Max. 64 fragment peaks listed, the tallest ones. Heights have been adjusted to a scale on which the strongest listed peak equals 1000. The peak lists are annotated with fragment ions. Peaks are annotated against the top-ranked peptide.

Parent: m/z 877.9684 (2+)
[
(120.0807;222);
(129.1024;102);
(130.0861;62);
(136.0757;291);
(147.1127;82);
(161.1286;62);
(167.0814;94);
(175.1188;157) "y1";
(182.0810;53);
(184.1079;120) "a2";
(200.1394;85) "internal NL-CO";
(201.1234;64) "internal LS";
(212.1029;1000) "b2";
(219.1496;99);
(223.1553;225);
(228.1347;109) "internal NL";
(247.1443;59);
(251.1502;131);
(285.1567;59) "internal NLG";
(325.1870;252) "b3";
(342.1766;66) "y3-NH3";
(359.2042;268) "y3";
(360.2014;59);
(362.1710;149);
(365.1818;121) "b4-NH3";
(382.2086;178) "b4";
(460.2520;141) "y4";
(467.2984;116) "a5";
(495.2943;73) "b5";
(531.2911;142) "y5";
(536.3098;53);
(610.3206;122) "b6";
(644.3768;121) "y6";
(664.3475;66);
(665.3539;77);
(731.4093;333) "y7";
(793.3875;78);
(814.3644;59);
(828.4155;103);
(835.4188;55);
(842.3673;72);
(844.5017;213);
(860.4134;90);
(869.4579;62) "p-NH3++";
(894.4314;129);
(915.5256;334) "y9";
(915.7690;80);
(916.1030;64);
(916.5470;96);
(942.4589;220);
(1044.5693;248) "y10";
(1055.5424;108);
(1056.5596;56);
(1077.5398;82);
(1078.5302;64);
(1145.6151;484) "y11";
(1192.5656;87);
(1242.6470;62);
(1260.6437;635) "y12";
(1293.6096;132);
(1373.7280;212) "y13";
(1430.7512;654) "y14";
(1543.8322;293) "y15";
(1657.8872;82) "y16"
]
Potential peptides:
1. PNLGLDTEALSLATPSR - very high, 99%
Calculated mass: 1753.9210 Da
Explained intensity: 64%
Precursor neutral mass: 1753.922 Da
Residues the ladder does not order: A9-L10, P15-S16

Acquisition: Nuclei isolation and acid extraction of histones, TCA precipitation, short run on 14% SDS-PAGE, in-gel trypsin digestion; nanoLC-MS/MS on C18 with Orbitrap Astral (DDA, HCD) or Orbitrap Exploris 480. The sample: organism: Undaria pinnatifida; medium: Provasoli enriched seawater; extract: acid-extracted histones, in-gel trypsin digest; method: Orbitrap Astral, data-dependent acquisition. Digestion protease: trypsin. The method of fragmentation was HCD.